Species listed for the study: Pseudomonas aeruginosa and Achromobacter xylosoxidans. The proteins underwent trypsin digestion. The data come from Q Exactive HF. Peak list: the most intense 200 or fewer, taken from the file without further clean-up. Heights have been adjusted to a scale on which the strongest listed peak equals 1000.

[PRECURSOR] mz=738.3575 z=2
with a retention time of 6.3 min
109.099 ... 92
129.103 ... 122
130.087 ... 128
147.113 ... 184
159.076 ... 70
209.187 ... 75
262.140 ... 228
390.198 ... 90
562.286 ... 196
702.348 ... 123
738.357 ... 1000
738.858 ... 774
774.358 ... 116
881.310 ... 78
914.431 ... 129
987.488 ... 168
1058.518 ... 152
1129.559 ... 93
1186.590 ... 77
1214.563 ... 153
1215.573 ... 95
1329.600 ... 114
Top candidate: TGSTAAGRPDATGADK (confident, 99%)
Mods: none | Molecular formula: C58H98N20O25 | Monoisotopic mass: 1474.7012 Da | Precursor mass error: -0.5 ppm | Explained intensity: 92% | Bond coverage: 9 of 15 | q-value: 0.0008 | Protein: Negative regulator of flagellin synthesis (flgM, G3XCL4) | Position in protein: 20-35 | Protein's organism: Pseudomonas aeruginosa | Neutral mass: 1474.700 Da
Fragment matches: 147.11 = y1, 262.14 = y2, 390.20 = y4, 562.29 = y6, 774.36 = y8, 987.49 = y10, 1058.52 = y11, 1129.56 = y12, 159.08 = b2, 702.35 = b8, 914.43 = b10, 1214.56 = b14, 1329.60 = b15, 129.10 = y1-H2O, 130.09 = y1-NH3, 738.36 = prec++, 738.86 = prec++ isotope, 1215.57 = b14 isotope